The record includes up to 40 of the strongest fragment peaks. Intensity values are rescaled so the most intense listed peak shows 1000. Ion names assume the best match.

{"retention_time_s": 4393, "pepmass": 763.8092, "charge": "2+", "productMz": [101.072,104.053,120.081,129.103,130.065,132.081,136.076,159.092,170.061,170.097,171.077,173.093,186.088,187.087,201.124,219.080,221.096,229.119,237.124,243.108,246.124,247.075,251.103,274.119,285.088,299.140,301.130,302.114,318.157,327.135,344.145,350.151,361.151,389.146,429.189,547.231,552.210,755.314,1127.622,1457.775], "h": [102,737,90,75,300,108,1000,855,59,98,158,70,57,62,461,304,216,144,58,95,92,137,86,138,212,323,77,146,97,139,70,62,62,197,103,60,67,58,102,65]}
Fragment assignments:
| m/z | ion |
|---|---|
| 221.10 | y2 |
| 327.14 | b2 |
| 755.31 | b6 |
| 299.14 | a2 |
| 186.09 | internal GQ |
| 219.08 | internal DM-CO |
| 243.11 | internal GGQ |
| 246.12 | internal SW-CO |
| 247.08 | internal DM |
| 251.10 | internal YS |
| 274.12 | internal SW |
| 301.13 | internal WGG |
| 302.11 | internal WD |
| 350.15 | internal YW |
| 389.15 | internal SWD |
| 429.19 | internal WGGQ |
| 552.21 | internal YSWD |
| 101.07 | imm. Q |
| 104.05 | imm. M |
| 136.08 | imm. Y |
| 159.09 | imm. W |
Best hit: YYWGGQYSWDMA (60%); anything else (40%)
Observed mass: 1525.604 Da

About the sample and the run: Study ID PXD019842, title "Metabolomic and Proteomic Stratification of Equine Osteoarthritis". Sample organism: Equus caballus. Sample conditions: material: synovial fluid; extract: ProteoMiner depleted. Enzyme used for proteolysis: trypsin. The instrument in this experiment was Q Exactive.